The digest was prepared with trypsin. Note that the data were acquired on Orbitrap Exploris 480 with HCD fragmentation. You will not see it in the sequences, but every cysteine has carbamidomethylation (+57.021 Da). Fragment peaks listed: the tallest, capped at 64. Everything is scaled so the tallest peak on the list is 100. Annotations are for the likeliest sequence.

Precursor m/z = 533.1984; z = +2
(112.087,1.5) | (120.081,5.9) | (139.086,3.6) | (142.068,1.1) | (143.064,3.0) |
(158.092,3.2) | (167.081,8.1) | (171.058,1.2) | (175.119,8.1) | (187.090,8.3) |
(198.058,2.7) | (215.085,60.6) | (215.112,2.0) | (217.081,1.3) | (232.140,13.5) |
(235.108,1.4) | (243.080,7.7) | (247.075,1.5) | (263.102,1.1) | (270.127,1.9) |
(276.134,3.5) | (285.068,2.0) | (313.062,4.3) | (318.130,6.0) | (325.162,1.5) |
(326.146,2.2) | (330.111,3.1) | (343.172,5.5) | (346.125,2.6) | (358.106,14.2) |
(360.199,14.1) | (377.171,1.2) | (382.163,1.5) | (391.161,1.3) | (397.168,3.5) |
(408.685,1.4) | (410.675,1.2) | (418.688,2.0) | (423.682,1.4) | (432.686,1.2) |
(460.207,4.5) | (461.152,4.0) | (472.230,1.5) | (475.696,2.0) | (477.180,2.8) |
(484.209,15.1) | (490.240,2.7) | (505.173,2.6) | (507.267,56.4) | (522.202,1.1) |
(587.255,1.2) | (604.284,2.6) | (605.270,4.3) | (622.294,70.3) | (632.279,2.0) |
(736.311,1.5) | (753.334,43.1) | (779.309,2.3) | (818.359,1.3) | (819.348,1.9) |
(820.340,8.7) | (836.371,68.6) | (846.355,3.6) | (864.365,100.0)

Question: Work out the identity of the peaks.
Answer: 175.119 y1; 232.140 y2; 360.199 y3; 507.267 y4; 622.294 y5; 753.334 y6; 377.171 y6²⁺; 313.062 b2; 158.092 y1-NH3; 215.112 y2-NH3; 343.172 y3-NH3; 490.240 y4-NH3; 604.284 y5-H2O; 605.270 y5-NH3; 736.311 y6-NH3; 836.371 y7-H3PO4; 418.688 y7-H3PO4²⁺; 215.085 b2-H3PO4; 346.125 b3-H3PO4; 461.152 b4-H3PO4; 285.068 a2; 484.209 precursor-H3PO4²⁺; 235.108 DF-CO internal; 247.075 MD internal; 263.102 DF internal; 276.134 FQ internal; 391.161 DFQ internal; 522.202 MDFQ internal; 112.087 imm. R-NH3; 120.081 imm. F

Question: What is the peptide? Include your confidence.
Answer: MT[+79.9663]MDFQGR (confidence 0.99)